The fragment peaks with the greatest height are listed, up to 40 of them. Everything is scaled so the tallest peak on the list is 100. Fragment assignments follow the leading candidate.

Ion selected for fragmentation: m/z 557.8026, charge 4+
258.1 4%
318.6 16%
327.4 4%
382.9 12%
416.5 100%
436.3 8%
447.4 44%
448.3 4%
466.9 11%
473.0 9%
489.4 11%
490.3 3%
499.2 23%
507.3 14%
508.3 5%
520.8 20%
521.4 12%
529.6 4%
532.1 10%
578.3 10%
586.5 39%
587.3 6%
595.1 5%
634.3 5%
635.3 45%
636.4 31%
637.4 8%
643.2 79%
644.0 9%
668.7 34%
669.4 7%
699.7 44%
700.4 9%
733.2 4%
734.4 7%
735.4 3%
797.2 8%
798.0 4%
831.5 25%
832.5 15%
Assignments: 436.3 [y3], 507.3 [y4], 578.3 [y5], 635.3 [y6], 734.4 [y7], 831.5 [y8], 416.5 [y8^2], 473.0 [y9^2], 529.6 [y10^2], 595.1 [y11^2], 668.7 [y12^2], 733.2 [y13^2], 797.2 [y14^2], 489.4 [b2], 382.9 [b4^2], 447.4 [b5^2], 643.2 [b8^2], 699.7 [b9^2], 586.5 [b7^2 or y11-NH3^2], 508.3 [y4 iso1], 735.4 [y7 iso1], 832.5 [y8 iso1]
Possible sequences:
- (tmtpro)-LAM(ox)QEFMILPVGAANFR, 0.99
Modified residues: a TMTpro tag on the N-terminus and oxidation on M3 | Elemental formula: C95[13C]7H163N23[15N]2O26S2 | Bond coverage: 13 of 16 | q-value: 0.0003 | Protein: Alpha-enolase (ENO1, P06733) | Residues: 163-179 | Taxon: Homo sapiens | Neutral mass: 2227.181 Da | Order taken from the database: L1-A2, N15-R17

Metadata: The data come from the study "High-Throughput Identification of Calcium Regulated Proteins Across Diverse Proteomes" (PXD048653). Taxonomy: Homo sapiens. Experimental condition: strain: HEK293T; material: cell lysate, soluble fraction after heating; treatment: thermal gradient 42-62 °C (PISA); fraction: 3. Digest: trypsin. MS/MS on Orbitrap Eclipse, fragmentation by CID. The fragment scans are low resolution (about ±0.5 m/z).